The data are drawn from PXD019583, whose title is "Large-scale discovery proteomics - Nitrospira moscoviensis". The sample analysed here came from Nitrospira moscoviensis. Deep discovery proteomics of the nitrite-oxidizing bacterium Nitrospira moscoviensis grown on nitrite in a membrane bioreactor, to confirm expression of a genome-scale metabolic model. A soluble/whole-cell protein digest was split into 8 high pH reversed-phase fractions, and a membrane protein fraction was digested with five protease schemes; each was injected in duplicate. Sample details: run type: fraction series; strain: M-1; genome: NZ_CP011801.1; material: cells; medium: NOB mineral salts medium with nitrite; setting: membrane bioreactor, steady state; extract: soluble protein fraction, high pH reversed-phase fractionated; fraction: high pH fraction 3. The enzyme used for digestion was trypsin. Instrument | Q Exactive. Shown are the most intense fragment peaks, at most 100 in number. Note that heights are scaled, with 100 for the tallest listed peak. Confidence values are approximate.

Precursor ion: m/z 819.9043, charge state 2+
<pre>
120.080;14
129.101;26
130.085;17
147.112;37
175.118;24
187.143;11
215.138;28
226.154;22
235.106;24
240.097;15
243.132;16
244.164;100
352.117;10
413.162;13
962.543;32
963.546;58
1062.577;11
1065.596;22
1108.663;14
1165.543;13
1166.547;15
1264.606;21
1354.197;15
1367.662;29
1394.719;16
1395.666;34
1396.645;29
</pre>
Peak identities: y1 147.11; y2 244.16; b2 240.10; b10 1165.54; b11 1264.61; b12 1395.67; y1-H2O 129.10; y1-NH3 130.09; y2-H2O 226.15; a12 1367.66; b10+i 1166.55
Interpretation: (-17.03)-QQLSPDLRDEVMPK
Posterior probability: 90%
Other possibilities: none in contention
Modifications: cyclisation to pyroglutamate on the N-terminus
Molecular formula: C70H115N19O24S
Calculated mass: 1637.8083 Da
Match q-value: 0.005
Protein match: ATP-dependent protease ATPase subunit HslU (hslU, A0A0K2G716)
Protein positions: 50-63
Taxon: Nitrospira moscoviensis
Measured neutral mass: 1637.794 Da
Stretches of unproven order: Q1-Q2, L3-E10